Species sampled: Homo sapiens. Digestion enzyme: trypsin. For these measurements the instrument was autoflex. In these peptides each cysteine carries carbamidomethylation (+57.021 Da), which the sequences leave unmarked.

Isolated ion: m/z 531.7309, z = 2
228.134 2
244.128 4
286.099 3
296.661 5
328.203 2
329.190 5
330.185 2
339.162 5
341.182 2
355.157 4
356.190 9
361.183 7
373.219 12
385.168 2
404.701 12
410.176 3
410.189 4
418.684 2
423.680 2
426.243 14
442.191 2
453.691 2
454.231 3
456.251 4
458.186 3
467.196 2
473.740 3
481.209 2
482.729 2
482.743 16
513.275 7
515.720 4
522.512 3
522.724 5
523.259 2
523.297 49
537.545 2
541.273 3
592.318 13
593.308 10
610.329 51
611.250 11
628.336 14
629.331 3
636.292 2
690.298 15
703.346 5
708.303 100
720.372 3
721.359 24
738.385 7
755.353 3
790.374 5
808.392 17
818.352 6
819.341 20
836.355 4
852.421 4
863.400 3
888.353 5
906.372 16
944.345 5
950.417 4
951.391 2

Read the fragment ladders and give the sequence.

The 2+ precursor at m/z 531.7309 corresponds to a neutral mass of 1061.447 Da.

From the C-terminus, the y series, with water plus one proton (19.018) as its origin:
y(n) 329.190: +310.172 = a gap of unknown composition
y(n) 426.243: +97.053 = P
y(n) 523.297: +97.054 = P
y(n) 690.298: +167.001 = S(+79.97)
y(n) 819.341: +129.043 = E
y(n) 906.372: +87.031 = S
Last y ion to whole peptide (MH+): 156.08 = a gap (could be R, or G + V, in either order)

b series (read from the N-terminus; start 1.007, a proton):
b(n) 244.128: +243.121 = a gap (could be D + K, or G + W, or R + S, in either order)
b(n) 888.353: +644.225 = a gap of unknown composition
What remains between the final b ion and the whole peptide (MH+, less water)? 156.09 = R

Joining the ladders at b 888.353 and y 329.190: 154.08 = a gap (could be G + P, in either order)

The steps fix {156.08}SES(ph)PP{154.08}R, where a mass stands for residues that they leave open.

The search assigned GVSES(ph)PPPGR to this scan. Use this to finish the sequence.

Gap 156.08 -> GV (156.090)
Gap 154.08 -> PG (154.074)
The peptide's calculated mass is 1061.454 Da.

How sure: 0.99
Fragment matches:
- y5, 523.297
- y7-H3PO4, 721.359
- y7, 819.341
- y8-H3PO4, 808.392
- precursor-H3PO4^2, 482.743
- y8, 906.372
- y6, 690.298
- y4, 426.243
- y6-H3PO4, 592.318
- y8-H3PO4^2, 404.701
- y7-H3PO4^2, 361.183
- precursor-H2O^2, 522.724
- y6-H3PO4^2, 296.661
- y3, 329.190
- b9-H3PO4, 790.374
- b9, 888.353
- b4-H2O, 355.157
- b3, 244.128
- y7^2, 410.176
- y9-H3PO4^2, 454.231
- y8^2, 453.691
- b5-H3PO4, 442.191
- b7-H3PO4, 636.292